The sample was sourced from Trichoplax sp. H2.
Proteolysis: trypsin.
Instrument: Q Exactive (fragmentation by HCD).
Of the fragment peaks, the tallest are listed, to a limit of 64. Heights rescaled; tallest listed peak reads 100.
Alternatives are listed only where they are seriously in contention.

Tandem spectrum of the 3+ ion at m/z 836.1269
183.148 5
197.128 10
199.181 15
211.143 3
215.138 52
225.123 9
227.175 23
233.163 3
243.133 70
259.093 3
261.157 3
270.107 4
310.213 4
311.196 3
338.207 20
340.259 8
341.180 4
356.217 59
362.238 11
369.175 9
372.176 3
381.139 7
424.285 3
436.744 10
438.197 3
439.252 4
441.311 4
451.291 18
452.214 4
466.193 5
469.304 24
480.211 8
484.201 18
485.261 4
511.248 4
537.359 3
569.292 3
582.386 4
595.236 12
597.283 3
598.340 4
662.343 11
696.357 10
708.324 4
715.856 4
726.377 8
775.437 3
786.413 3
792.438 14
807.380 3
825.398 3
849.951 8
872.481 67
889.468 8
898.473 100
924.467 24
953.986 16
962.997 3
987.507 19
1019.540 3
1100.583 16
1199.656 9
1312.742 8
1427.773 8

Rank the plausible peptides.
ELLLLEPN[+0.9840]GVDLVLDPLGGADSKK
Estimated confidence: 98%

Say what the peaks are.
internal PL-CO = 183.148; internal LL-CO = 199.181; internal PL = 211.143; a2 = 215.138; b2-H2O = 225.123; internal LL = 227.175; b2 = 243.133; internal PN[+0.9840]G = 270.107; b3-H2O = 338.207; internal LLL = 340.259; b3 = 356.217; y3 = 362.238; internal PN[+0.9840]GV = 369.175; y9²⁺ = 436.744; internal LDPL = 439.252; b4-H2O = 451.291; b4 = 469.304; internal PN[+0.9840]GVD = 484.201; internal PLGGAD = 511.248; b5 = 582.386; internal PN[+0.9840]GVDL = 597.283; y7 = 662.343; y8 = 775.437; y16²⁺ = 792.438; y17²⁺ = 849.951; y9 = 872.481; y18-H2O²⁺ = 889.468; y18²⁺ = 898.473; y19-H2O²⁺ = 953.986; y19²⁺ = 962.997; y10 = 987.507; y20²⁺ = 1019.540; y11 = 1100.583; y12 = 1199.656; y13 = 1312.742; y14 = 1427.773